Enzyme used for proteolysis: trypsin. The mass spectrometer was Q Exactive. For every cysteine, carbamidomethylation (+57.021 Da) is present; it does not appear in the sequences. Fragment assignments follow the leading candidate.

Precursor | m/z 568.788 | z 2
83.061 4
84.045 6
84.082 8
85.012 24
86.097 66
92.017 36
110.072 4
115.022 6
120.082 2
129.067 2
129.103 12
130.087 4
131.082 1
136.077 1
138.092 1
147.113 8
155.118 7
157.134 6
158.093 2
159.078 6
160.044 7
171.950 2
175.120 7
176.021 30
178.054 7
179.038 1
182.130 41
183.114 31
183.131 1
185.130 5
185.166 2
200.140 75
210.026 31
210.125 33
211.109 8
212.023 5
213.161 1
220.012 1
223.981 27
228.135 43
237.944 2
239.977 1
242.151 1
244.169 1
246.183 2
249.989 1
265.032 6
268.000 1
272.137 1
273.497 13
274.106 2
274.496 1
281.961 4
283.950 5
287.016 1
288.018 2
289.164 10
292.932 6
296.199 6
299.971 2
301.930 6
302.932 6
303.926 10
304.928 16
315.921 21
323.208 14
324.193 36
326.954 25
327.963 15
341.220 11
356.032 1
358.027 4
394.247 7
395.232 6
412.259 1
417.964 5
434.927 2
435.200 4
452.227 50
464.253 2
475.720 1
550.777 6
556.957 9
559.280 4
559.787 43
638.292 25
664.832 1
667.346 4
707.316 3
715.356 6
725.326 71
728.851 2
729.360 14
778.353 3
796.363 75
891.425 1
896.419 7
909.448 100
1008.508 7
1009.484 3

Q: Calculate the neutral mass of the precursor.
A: Neutral mass = 2 × (m/z − 1.00728) = 1135.561 Da.

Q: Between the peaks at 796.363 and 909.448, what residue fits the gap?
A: The match is leucine or isoleucine (L/I): gap 113.085, residue mass 113.084.

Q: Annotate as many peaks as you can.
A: 175.120 -> y1, 289.164 -> y3, 452.227 -> y4, 638.292 -> y6, 725.326 -> y7, 796.363 -> y8, 909.448 -> y9, 1008.508 -> y10, 228.135 -> b2, 341.220 -> b3, 412.259 -> b4, 158.093 -> y1-NH3, 272.137 -> y3-NH3, 435.200 -> y4-NH3, 707.316 -> y7-H2O, 778.353 -> y8-H2O, 210.125 -> b2-H2O, 211.109 -> b2-NH3, 323.208 -> b3-H2O, 324.193 -> b3-NH3, 394.247 -> b4-H2O, 395.232 -> b4-NH3, 667.346 -> b7-H2O, 200.140 -> a2, 559.787 -> p-H2O++, 131.082 -> internal AS-CO, 157.134 -> internal LA-CO, 159.078 -> internal AS, 185.130 -> internal LA, 185.166 -> internal VL-CO, 213.161 -> internal VL, 274.106 -> internal SAD, 84.045 -> imm(Q-NH3), 86.097 -> imm(L/I), 136.077 -> imm(Y)

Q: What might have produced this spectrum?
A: QVLASADYGGR
Est. probability: 99%
Not ruled out: nothing close

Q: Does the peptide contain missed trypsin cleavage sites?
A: Zero.